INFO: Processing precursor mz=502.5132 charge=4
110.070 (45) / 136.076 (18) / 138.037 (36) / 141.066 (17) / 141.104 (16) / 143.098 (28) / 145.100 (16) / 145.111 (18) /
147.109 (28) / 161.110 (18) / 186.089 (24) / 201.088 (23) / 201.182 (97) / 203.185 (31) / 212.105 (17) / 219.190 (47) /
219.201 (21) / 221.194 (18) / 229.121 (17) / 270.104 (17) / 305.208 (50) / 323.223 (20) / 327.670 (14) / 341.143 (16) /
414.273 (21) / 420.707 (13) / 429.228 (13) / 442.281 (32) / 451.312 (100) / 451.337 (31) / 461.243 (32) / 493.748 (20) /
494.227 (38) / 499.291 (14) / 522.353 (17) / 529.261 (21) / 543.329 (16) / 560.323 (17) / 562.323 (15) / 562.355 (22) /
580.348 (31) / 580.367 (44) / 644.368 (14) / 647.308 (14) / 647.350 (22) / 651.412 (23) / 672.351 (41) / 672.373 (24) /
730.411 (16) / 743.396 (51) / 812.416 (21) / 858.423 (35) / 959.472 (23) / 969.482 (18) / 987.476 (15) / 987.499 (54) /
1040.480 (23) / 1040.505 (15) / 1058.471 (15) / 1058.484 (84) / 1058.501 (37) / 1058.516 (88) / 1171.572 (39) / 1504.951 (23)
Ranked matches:
#1 (+304.21)-HTEAN(+0.98)EALANAEK(+304.21) | 85%
#2 something else | 15%
PTMs: an iTRAQ 8-plex tag on the N-terminus, deamidation on N5 and an iTRAQ 8-plex tag on K13
Molecular formula: C71[13C]14H139N23[15N]2O30
Share of listed intensity explained: 29%
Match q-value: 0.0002
Identified fragments:
451.312: y1
743.396: b4
110.070: H immonium
580.367: y2
672.351: b3
1171.572: b8
1058.501: b7
858.423: b5
959.472: a6
562.355: y2-H2O
414.273: a1
543.329: b2
1040.505: b7-H2O
987.476: b6
644.368: a3
420.707: b5-H2O^2

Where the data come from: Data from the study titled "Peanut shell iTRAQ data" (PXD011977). Sample: Arachis hypogaea. Conditions of this sample: run type: fraction series; material: shell; extract: high-pH reversed-phase peptide fraction; itraq channels: mixed treatment conditions. enzyme=trypsin. For these measurements the instrument was TripleTOF 5600.